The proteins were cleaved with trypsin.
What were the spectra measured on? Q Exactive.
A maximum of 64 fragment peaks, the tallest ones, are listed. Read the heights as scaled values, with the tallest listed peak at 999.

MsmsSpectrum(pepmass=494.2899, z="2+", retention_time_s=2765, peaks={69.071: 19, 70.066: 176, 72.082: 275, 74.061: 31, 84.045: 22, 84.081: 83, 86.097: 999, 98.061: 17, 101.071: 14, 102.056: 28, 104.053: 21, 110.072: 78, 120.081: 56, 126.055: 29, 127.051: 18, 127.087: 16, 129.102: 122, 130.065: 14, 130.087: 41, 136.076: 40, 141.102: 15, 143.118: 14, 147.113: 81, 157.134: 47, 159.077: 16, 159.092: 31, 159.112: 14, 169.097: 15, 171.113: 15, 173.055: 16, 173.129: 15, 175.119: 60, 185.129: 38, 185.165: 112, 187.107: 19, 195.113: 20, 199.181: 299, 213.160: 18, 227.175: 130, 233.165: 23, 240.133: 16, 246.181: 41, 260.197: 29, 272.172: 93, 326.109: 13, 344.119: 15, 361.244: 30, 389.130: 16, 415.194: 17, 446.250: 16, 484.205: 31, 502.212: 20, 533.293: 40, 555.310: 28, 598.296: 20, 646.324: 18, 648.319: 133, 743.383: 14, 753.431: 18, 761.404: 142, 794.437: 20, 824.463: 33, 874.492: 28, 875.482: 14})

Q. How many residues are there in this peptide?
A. 9 residues.

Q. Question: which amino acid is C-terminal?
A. Lysine (K)

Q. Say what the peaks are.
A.
ion	m/z
y1 +K	147.113
y2 +L	260.197
y3 +T	361.244
y5 +GD	533.293
y6 +D	648.319
y7 +I	761.404
y8 +L	874.492
b2 +IL	227.175
y1-H2O	129.102
y1-NH3	130.087
a2	199.181
internal-DG	173.055
internal-DGDT	389.130
imm(T)	74.061
imm(K-NH3)	84.081
imm(L/I)	86.097

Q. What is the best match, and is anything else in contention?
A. ILIDGDTLK (0.99)

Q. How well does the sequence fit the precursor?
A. The calculated m/z equals 494.2897; accordingly, the error equals +0.4 ppm.

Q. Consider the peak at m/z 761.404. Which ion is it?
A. The peak at m/z 761.404 belongs to y7, i.e. the last 7 residues (IDGDTLK), charge 1+.

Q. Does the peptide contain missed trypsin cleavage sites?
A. Count: 0.

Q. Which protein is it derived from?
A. Histidine ammonia-lyase (hutH, Q1D6R1), residues 6 to 14.